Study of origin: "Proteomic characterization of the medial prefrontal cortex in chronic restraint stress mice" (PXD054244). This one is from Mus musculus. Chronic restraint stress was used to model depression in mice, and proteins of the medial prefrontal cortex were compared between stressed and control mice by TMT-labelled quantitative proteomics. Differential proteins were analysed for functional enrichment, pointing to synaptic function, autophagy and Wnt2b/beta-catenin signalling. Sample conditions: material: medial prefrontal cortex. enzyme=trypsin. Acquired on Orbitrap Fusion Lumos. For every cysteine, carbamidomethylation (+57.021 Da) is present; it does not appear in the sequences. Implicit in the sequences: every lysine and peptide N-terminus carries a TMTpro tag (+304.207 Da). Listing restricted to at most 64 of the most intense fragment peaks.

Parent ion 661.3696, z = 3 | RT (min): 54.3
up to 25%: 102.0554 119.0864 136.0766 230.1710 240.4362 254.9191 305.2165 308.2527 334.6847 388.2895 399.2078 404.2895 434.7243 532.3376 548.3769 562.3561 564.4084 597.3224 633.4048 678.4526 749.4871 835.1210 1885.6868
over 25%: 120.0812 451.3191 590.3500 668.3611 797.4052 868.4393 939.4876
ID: YEAEAAFFANLK
Probability correct: 0.99
Matched intensity: 64%; Cleavages seen: 9 of 11; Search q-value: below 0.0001; Taxon: Mus musculus
Marked peaks: 102.0554 (immonium E) | 120.0812 (immonium F) | 136.0766 (immonium Y) | 305.2165 (intact tag) | 451.3191 (y1) | 564.4084 (y2) | 597.3224 (b2) | 668.3611 (b3) | 678.4526 (y3) | 749.4871 (y4) | 797.4052 (b4) | 868.4393 (b5) | 939.4876 (b6)